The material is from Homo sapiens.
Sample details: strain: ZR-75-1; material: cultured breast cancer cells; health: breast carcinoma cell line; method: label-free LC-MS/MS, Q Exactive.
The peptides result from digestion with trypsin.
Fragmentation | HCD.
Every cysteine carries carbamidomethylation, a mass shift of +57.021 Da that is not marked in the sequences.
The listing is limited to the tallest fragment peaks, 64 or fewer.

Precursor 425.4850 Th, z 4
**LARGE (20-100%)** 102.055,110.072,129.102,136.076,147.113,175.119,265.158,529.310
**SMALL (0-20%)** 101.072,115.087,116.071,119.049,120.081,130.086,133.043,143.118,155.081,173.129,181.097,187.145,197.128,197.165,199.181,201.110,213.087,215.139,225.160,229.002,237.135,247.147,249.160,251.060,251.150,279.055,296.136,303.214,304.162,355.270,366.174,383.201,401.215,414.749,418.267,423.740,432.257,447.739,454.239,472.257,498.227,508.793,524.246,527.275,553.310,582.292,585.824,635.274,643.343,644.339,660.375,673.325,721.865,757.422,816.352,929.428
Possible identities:
* KILYEGTHLDPERK (confident)
Mods: none
Error: +0.5 ppm
Species: Homo sapiens
Residues the ladder does not order: K1-L3, Y4-T7
Interpreted peaks: 102.055 E immonium, 110.072 H immonium, 129.102 y_1-H2O+, 130.086 y_1-NH3+, 136.076 Y immonium, 147.113 y_1+, 225.160 b_2-NH3+, 265.158 y_4++, 296.136 int. GTH, 303.214 y_2+, 355.270 b_3+, 366.174 int. HLD, 383.201 int. PER, 432.257 y_3+, 447.739 y_7++, 529.310 y_4+, 582.292 y_10-H2O++, 644.339 y_5+, 757.422 y_6+